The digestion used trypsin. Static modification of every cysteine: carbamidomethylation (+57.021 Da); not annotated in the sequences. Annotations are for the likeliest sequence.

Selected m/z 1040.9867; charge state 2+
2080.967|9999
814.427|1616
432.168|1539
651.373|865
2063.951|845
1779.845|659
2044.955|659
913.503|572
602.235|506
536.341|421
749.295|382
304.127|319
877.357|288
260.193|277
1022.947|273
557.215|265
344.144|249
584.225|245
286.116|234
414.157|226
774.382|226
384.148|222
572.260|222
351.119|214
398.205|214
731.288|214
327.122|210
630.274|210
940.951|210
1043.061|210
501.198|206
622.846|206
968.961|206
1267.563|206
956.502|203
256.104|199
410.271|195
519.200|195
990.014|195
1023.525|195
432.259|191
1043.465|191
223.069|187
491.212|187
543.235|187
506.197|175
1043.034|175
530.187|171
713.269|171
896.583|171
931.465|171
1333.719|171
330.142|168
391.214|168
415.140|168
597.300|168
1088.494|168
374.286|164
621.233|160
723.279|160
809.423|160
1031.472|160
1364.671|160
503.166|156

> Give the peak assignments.
260.193 (y2); 536.341 (y4); 651.373 (y5); 814.427 (y6); 913.503 (y7); 432.168 (b4); 519.200 (b5); 749.295 (b7); 877.357 (b8); 1267.563 (b11); 414.157 (b4-H2O); 415.140 (b4-NH3); 501.198 (b5-H2O); 602.235 (b6-H2O); 731.288 (b7-H2O); 2080.967 (parent)

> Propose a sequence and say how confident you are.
{"NSTESTEQYQVYDYLLK": "very strong"}